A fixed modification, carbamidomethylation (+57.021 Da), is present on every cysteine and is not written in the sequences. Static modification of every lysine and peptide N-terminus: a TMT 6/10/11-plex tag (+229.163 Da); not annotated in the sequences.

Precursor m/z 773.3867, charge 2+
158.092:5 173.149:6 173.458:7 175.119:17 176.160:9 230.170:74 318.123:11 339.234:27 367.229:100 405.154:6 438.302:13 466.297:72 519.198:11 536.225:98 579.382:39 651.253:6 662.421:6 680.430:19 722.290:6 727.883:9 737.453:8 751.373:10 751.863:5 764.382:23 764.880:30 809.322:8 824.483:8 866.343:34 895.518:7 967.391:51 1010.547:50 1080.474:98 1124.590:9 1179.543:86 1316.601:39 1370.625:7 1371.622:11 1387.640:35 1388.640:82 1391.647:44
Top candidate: HVLTGSADNSCR
Posterior probability: 0.99
PTMs: only the fixed ones; Formula: C59[13C]4H105N20[15N]O22S; Monoisotopic mass: 1544.7568 Da; Matched intensity: 78%; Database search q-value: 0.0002; Species: Homo sapiens; Observed mass: 1544.759 Da; Order not fixed by the main ion series: S10-C11
Peak assignments:
367.229 b_1
1080.474 y_10
536.225 y_4
1179.543 y_11
230.170 cleaved tag
466.297 b_2
967.391 y_9
1010.547 b_8
579.382 b_3
866.343 y_8
764.880 prec-NH3²⁺
339.234 a_1
764.382 prec-H2O²⁺
680.430 b_4
175.119 y_1
438.302 a_2
318.123 y_2-NH3
519.198 y_4-NH3
1124.590 b_9
737.453 b_5
809.322 y_7
824.483 b_6
895.518 b_7
662.421 b_4-H2O
722.290 y_6
405.154 y_3-NH3
651.253 y_5
158.092 y_1-NH3

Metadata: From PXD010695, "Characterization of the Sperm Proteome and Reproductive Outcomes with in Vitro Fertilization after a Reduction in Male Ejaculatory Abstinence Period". The sample was sourced from Homo sapiens. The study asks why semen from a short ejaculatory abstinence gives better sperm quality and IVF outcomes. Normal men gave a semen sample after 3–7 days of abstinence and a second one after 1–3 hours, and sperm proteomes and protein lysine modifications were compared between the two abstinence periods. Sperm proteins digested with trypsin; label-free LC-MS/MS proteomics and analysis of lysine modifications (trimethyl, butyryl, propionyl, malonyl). Sample details: material: sperm from semen; clinical group: normal. Protease used: trypsin. Tandem mass spectra were obtained on Orbitrap Fusion by means of HCD fragmentation.